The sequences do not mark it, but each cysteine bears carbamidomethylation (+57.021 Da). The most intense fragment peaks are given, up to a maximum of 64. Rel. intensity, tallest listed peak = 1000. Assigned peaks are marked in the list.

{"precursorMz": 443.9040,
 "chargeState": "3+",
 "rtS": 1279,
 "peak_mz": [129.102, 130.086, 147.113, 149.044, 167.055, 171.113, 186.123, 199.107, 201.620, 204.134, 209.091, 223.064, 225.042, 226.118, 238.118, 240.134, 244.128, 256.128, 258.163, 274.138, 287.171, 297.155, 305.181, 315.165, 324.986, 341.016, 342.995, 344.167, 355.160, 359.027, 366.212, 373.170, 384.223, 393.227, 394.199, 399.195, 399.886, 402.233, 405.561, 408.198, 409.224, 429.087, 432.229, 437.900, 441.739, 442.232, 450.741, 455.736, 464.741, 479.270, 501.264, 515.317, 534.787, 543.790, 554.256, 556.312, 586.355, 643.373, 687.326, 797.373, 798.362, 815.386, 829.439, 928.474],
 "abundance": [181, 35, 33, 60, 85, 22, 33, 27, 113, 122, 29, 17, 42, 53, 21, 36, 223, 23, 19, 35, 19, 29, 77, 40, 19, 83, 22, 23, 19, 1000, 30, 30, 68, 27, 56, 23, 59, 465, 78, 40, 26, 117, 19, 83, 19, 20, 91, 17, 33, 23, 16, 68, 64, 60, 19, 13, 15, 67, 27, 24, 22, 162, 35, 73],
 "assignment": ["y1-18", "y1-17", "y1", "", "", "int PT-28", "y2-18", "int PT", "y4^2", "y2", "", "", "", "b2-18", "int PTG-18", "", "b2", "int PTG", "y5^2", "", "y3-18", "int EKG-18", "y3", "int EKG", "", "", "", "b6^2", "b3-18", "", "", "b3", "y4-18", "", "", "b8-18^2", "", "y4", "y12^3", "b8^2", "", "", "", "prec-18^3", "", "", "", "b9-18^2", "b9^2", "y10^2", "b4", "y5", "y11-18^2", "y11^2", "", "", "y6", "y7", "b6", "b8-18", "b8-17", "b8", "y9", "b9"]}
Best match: DKEKGEGALPTGK
Confidence in the match: 99%
Modifications: none
Elemental formula: C56H96N16O21
Precursor error: -2.6 ppm
Protein match: Protein LYRIC (MTDH, Q86UE4)
Residues: 429-441
Taxon: Homo sapiens
Observed mass: 1328.690 Da
Residues whose order the peaks leave open: G5-E6

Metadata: Sample source (organism): Homo sapiens. Fragmentation used: HCD.